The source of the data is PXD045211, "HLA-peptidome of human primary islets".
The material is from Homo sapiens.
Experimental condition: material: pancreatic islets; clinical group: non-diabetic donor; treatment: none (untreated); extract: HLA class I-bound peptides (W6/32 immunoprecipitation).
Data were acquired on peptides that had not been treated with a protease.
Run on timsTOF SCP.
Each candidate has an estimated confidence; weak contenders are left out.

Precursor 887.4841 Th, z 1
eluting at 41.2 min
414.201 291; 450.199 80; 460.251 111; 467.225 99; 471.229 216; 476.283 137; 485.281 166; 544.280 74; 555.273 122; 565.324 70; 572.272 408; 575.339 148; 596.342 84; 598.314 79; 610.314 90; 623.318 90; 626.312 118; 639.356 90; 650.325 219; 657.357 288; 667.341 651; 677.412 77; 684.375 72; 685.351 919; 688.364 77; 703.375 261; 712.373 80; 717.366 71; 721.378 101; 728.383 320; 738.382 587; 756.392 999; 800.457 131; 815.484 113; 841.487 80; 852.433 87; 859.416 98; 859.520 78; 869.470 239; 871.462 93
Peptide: SPQTGTLAL 99%
PTMs: none
Theoretical neutral mass: 886.4760 Da
Backbone bonds with an ion: 7 of 8
Source protein: BCL-6 corepressor-like protein 1 (BCORL1, Q5H9F3)
Position in protein: 927-935
Protein's organism: Homo sapiens
Observed mass: 886.477 Da
Identified fragments:
ion	m/z
b8	756.392
b7	685.351
b7-H2O	667.341
b8-H2O	738.382
b6	572.272
b4	414.201
a7	657.357
parent-H2O	869.470
b5	471.229
y6	575.339
y8	800.457
int. PQTGTL	598.314
a6	544.280